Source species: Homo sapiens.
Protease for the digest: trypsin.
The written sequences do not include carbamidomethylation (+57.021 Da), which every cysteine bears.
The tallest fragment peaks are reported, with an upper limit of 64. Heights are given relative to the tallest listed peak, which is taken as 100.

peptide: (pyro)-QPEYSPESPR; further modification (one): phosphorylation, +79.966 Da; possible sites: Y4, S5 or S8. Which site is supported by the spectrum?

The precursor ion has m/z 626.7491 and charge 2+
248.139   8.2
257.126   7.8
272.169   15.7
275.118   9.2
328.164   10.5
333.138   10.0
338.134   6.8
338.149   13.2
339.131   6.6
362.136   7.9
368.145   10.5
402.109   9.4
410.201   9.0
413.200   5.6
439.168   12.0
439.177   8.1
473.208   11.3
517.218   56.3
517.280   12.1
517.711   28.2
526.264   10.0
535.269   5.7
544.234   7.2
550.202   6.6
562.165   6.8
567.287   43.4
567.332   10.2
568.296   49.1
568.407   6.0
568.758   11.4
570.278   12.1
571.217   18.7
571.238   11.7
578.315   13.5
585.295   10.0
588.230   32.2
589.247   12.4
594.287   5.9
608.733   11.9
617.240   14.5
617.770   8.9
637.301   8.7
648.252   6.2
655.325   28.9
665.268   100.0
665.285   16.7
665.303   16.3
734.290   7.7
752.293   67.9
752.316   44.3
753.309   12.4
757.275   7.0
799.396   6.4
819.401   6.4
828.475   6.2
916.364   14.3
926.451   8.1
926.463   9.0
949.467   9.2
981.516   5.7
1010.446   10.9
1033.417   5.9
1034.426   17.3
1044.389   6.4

S8 fits y3 at 439.168, b5 at 588.230 and y5 at 665.268; the alternative, S5, fails to. Supporting ion data: b5 at 588.230, y5 at 665.268 and y6 at 752.293. Fit: S8, not Y4. The modification is placed on S8, which gives (pyro)-QPEYSPES(ph)PR.

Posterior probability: 99%
Fragment ions: 272.169: y2, 333.138: y5^2, 338.134: b3, 368.145: y6-NH3^2, 439.168: y3, 550.202: y4-H2O, 567.287: y5-H3PO4, 571.238: y9^2, 588.230: b5, 665.268: y5, 734.290: y6-H2O, 752.293: y6, 1044.389: y8